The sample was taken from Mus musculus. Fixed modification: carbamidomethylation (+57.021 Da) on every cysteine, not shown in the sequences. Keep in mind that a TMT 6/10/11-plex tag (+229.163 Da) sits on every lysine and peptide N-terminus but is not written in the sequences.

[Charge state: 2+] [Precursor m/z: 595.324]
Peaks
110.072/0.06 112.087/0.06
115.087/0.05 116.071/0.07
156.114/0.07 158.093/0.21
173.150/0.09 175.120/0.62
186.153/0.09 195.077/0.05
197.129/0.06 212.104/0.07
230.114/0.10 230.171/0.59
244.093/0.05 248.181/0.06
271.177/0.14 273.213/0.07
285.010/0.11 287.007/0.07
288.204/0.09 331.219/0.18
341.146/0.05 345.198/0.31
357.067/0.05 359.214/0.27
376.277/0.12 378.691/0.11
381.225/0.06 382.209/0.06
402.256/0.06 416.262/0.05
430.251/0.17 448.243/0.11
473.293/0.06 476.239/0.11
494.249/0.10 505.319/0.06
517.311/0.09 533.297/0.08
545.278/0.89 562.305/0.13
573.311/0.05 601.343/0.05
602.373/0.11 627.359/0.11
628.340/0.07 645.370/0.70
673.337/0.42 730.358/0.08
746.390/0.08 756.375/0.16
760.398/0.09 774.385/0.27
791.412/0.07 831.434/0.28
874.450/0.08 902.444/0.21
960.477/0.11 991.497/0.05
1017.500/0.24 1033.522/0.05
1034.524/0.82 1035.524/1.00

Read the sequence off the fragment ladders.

Precursor (2+) at m/z 595.324: neutral mass 1188.633 Da.

y ions in order from the C-terminus, measured from water plus a proton (19.018):
y1 175.120: +156.102 = R
y2 288.204: +113.084 = L/I
y3 416.262: +128.058 = Q
y4 517.311: +101.049 = T
y5 645.370: +128.059 = Q
y6 760.398: +115.028 = maybe D
y7 831.434: +71.036 = A
From the end of the y ladder to the whole peptide (MH+): 358.21 = E with the terminal +229.16

b series, reading in from the N-terminus, initial value a proton (1.007):
b1 359.214: +358.207 = E with the terminal +229.16
b2 430.251: +71.037 = A
b3 545.278: +115.027 = maybe D
b4 673.337: +128.059 = Q
b5 774.385: +101.048 = T
b6 902.444: +128.059 = Q
The gap from the last b ion to the whole peptide (MH+, less water) is 269.19, which corresponds to a gap consistent with L/I + R

Reading, N- to C-terminus: EA{115.027}QTQLR (unresolved stretches are given as masses). Mass does not tell L from I, so L stands for either.

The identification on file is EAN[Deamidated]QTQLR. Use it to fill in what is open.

115.027 Da is N[Deamidated], whose residues add up to 115.027.
Its calculated mass is 1188.630 Da, and the precursor gives 1188.633.

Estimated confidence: 0.99
Peak identities: 175.120 = y1; 288.204 = y2; 416.262 = y3; 517.311 = y4; 645.370 = y5; 760.398 = y6; 831.434 = y7; 359.214 = b1; 430.251 = b2; 545.278 = b3; 673.337 = b4; 774.385 = b5; 902.444 = b6; 158.093 = y1-NH3; 271.177 = y2-NH3; 627.359 = y5-H2O; 628.340 = y5-NH3; 756.375 = b5-H2O; 331.219 = a1; 402.256 = a2; 746.390 = a5; 874.450 = a6; 212.104 = int QT-H2O; 230.114 = int QT; 244.093 = int N[Deamidated]Q; 112.087 = R-NH3 immonium; 230.171 = intact tag